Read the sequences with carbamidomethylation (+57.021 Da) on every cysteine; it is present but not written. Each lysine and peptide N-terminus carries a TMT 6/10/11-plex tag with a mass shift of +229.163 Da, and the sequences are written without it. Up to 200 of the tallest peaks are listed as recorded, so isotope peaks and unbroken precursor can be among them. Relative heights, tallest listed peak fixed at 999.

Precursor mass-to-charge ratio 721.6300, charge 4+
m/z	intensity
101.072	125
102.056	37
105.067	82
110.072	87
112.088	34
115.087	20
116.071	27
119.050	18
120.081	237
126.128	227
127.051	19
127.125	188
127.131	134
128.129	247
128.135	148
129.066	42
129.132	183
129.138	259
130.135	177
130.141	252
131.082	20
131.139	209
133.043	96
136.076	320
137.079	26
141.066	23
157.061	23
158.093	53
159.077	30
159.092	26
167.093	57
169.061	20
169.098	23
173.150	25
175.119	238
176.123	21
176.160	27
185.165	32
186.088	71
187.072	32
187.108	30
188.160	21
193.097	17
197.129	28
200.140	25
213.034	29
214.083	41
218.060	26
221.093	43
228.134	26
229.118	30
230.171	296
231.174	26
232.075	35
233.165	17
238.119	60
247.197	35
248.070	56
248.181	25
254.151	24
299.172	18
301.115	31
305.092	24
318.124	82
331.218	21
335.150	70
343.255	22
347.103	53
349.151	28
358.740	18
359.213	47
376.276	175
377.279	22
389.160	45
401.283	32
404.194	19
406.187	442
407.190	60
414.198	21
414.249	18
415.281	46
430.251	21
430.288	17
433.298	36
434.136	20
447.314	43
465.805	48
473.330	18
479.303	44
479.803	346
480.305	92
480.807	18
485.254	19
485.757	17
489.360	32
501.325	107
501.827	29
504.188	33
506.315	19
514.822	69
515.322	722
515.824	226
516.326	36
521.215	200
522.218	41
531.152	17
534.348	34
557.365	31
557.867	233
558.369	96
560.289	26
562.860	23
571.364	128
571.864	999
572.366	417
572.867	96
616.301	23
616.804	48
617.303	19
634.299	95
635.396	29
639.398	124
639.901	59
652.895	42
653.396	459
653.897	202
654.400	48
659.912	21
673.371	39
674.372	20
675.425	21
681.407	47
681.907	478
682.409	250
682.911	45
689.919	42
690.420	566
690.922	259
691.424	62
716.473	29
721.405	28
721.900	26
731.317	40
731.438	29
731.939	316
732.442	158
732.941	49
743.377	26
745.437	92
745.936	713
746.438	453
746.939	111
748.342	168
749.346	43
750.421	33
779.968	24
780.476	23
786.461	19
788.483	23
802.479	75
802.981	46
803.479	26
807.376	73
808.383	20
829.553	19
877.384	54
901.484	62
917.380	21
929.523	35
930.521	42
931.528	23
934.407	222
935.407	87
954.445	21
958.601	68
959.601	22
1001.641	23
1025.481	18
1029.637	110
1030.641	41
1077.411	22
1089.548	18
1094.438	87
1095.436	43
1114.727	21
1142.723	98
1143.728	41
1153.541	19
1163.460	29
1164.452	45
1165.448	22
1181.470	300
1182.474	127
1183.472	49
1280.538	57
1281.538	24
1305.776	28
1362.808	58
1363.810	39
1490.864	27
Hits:
* EKLEALYGQLVSCGENLDACR, very strong
Modifications: only the fixed ones
Chemical formula: C117[13C]8H205N31[15N]2O40S2
Calculated mass: 2882.4672 Da
Precursor error: +8.2 ppm
Share of listed intensity explained: 73%
Taxon: Mus musculus
Neutral mass: 2882.491 Da
Interpreted peaks: Q immonium = 101.07, E immonium = 102.06, R-17 immonium = 112.09, tag reporter = 126.13, tag reporter = 127.13, tag reporter = 127.13, tag reporter = 128.13, tag reporter = 128.14, tag reporter = 129.13, tag reporter = 129.14, tag reporter = 130.14, tag reporter = 130.14, tag reporter = 131.14, C(cam) immonium = 133.04, Y immonium = 136.08, Y immonium 13C = 137.08, y(1)-17 = 158.09, int GE-28 = 159.08, int GE-18 = 169.06, int VS-18 = 169.10, y(1) = 175.12, y(1) 13C = 176.12, int GQ = 186.09, int GE = 187.07, int VS = 187.11, int YG-28 = 193.10, int NL-28 = 200.14, int CG = 218.06, int YG = 221.09, int NL = 228.13, int LD = 229.12, tag ion = 230.17, tag ion 13C = 231.17, int AC = 232.08, int SC = 248.07, int GQL = 299.17, int GEN = 301.12, int SCG = 305.09, y(2)-17 = 318.12, a(1) = 331.22, y(2) = 335.15, int CGE = 347.10, int YGQ = 349.15, b(2)^2 = 358.74, b(1) = 359.21, y(3)-17 = 389.16, y(3) = 406.19, y(3) 13C = 407.19, int GENL = 414.20, b(3)^2 = 415.28, int SCGE = 434.14, b(4)^2 = 479.80, b(4)^2 13C = 480.31, b(4)^2 13C2 = 480.81, y(4)-17 = 504.19, b(5)-18^2 = 506.32, b(5)^2 = 515.32, b(5)^2 13C = 515.82, b(5)^2 13C2 = 516.33, y(4) = 521.22, y(4) 13C = 522.22, b(6)-18^2 = 562.86, b(6)^2 = 571.86, b(6)^2 13C = 572.37, b(6)^2 13C2 = 572.87, y(5) = 634.30, b(7)^2 = 653.40, b(7)^2 13C = 653.90, b(7)^2 13C2 = 654.40, b(8)^2 = 681.91, b(8)^2 13C = 682.41, b(8)^2 13C2 = 682.91, b(2) = 716.47, y(6)-17 = 731.32, b(9)^2 = 745.94, b(9)^2 13C = 746.44, b(9)^2 13C2 = 746.94, y(6) = 748.34, y(6) 13C = 749.35, b(10)^2 = 802.48, b(10)^2 13C = 802.98, b(10)^2 13C2 = 803.48, b(3) = 829.55, y(7) = 877.38, y(8)-17 = 917.38, y(8) = 934.41, y(8) 13C = 935.41, y(17)-18^2 = 954.45, b(4) = 958.60, b(4) 13C = 959.60, a(5) = 1001.64, b(5) = 1029.64, b(5) 13C = 1030.64, y(9)-17 = 1077.41, y(9) = 1094.44, y(9) 13C = 1095.44, a(6) = 1114.73, b(6) = 1142.72, b(6) 13C = 1143.73, y(10)-18 = 1163.46, y(10)-17 = 1164.45, y(10)-17 13C = 1165.45, y(10) = 1181.47, y(10) 13C = 1182.47, y(10) 13C2 = 1183.47, y(11) = 1280.54, y(11) 13C = 1281.54, b(7) = 1305.78, b(8) = 1362.81, b(8) 13C = 1363.81, b(9) = 1490.86

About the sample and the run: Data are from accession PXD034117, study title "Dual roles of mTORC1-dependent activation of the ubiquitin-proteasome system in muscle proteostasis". Source species: Mus musculus. Recorded for this sample: material: skeletal muscle. Proteolytic enzyme: trypsin. Mass spectrometer used: Q Exactive HF.